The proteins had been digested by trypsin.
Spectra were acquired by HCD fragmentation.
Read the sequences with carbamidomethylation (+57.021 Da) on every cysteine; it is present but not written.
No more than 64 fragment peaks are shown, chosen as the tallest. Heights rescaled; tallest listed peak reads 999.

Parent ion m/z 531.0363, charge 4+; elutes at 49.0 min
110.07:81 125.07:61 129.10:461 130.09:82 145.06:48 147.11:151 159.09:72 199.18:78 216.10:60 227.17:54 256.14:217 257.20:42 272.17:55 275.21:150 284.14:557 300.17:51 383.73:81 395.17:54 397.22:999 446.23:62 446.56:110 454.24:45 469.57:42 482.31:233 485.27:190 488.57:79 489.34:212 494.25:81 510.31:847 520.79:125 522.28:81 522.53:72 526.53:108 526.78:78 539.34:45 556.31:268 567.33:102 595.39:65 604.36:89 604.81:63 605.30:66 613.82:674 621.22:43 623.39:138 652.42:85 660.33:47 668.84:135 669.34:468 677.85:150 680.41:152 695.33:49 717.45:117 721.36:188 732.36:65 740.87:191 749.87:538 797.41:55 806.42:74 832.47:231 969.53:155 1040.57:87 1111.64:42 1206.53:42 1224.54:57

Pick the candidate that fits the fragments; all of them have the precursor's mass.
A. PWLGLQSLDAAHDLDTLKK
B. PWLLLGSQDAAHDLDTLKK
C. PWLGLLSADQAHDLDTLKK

Candidate B.

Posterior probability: 99%
Fragment ions: b3 = 397.22, b4 = 510.31, y11²⁺ = 613.82, b2 = 284.14, y14²⁺ = 749.87, y12-NH3²⁺ = 669.34, y1-H2O = 129.10, y10²⁺ = 556.31, a4 = 482.31, y7 = 832.47, a2 = 256.14, y4 = 489.34, y14-H2O²⁺ = 740.87, y8²⁺ = 485.27, y13²⁺ = 721.36, y8 = 969.53, b6 = 680.41, y1 = 147.11, y2 = 275.21, y12²⁺ = 677.85, b5 = 623.39, y12-H2O²⁺ = 668.84, y9²⁺ = 520.79, y6 = 717.45, p-H2O⁴⁺ = 526.53, y5 = 604.36, y9 = 1040.57, a6 = 652.42, y1-NH3 = 130.09, H immonium = 110.07, p-NH3⁴⁺ = 526.78, internal LL-CO = 199.18, y15²⁺ = 806.42, W immonium = 159.09, y11-NH3²⁺ = 605.30, a5 = 595.39, y11-H2O²⁺ = 604.81, internal SQ = 216.10, internal WL-CO = 272.17, y15-H2O²⁺ = 797.41, internal LL = 227.17, internal DAAH = 395.17, internal WL = 300.17, internal GS = 145.06, y2-H2O = 257.20